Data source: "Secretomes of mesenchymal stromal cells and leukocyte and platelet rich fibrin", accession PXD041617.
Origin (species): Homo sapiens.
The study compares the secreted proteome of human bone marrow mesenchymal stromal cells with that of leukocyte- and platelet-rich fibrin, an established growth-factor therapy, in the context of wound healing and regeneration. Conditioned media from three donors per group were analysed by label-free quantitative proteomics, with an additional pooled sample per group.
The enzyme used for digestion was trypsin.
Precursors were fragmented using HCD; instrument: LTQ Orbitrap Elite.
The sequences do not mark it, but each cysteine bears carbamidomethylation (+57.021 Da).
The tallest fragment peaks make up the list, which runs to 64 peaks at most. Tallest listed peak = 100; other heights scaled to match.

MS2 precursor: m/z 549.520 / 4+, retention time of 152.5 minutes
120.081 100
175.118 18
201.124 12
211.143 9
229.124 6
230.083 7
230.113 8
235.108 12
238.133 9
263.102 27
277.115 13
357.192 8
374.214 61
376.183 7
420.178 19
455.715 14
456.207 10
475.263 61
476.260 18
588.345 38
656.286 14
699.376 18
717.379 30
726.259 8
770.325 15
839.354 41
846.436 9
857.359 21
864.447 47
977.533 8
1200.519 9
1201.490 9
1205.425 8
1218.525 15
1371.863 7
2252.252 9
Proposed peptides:
1. IPESGGDNSVFDIFELTGAAR (0.99)
Elemental formula: C96H147N25O34
Theoretical neutral mass: 2194.0542 Da
Source protein: Thrombospondin-1 (THBS1, P07996)
Measured neutral mass: 2194.051 Da
Residues whose order the peaks leave open: I1-P2, E3-D7, V10-D12, G18-A20
Labelled peaks: 175.118 = y1 +R; 374.214 = y4 +GAA; 475.263 = y5 +T; 238.133 = y5(2+); 588.345 = y6 +L; 717.379 = y7 +E; 864.447 = y8 +F; 977.533 = y9 +I; 211.143 = b2 +IP; 656.286 = b7; 770.325 = b8 +N; 857.359 = b9 +S; 1218.525 = b12 +VFD; 357.192 = y4-NH3; 699.376 = y7-H2O; 846.436 = y8-H2O; 839.354 = b9-H2O; 1200.519 = b12-H2O; 1201.490 = b12-NH3; 230.113 = internal-TGA; 235.108 = internal-FD-CO; 263.102 = internal-FD; 277.115 = internal-FE; 376.183 = internal-FDI; 120.081 = immonium F